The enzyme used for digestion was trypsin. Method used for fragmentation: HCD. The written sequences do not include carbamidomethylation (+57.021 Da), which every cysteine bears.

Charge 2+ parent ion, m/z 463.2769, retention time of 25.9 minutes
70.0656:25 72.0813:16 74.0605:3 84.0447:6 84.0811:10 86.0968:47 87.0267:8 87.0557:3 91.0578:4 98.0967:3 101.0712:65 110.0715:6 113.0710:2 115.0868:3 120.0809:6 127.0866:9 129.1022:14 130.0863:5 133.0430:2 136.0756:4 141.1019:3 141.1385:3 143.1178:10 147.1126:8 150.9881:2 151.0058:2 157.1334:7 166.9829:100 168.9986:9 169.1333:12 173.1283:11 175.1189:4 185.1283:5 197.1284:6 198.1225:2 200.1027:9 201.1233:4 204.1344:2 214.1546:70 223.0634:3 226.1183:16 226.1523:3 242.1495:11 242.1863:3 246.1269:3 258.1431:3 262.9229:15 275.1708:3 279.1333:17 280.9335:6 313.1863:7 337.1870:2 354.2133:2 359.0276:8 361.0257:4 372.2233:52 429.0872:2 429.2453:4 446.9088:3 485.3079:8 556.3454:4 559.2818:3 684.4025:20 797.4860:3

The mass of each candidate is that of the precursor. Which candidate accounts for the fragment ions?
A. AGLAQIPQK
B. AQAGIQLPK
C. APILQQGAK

Choice A, AGLAQIPQK. Count of matched b and y ions: 8 for A, 3 for B and 2 for C.

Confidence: very high
Assignments: 70.0656: imm. P | 84.0447: imm. Q-17 | 84.0811: imm. K-17 | 86.0968: imm. L/I | 101.0712: a(2) | 129.1022: y(1)-18 | 130.0863: y(1)-17 | 147.1126: y(1) | 157.1334: int(LA-28) | 185.1283: int(LA) | 198.1225: int(PQ-28) | 200.1027: int(AQ) | 214.1546: a(3) | 226.1183: int(PQ) | 242.1495: b(3) | 258.1431: y(2)-17 | 275.1708: y(2) | 313.1863: b(4) | 354.2133: y(3)-18 | 372.2233: y(3) | 485.3079: y(4) | 684.4025: y(6) | 797.4860: y(7)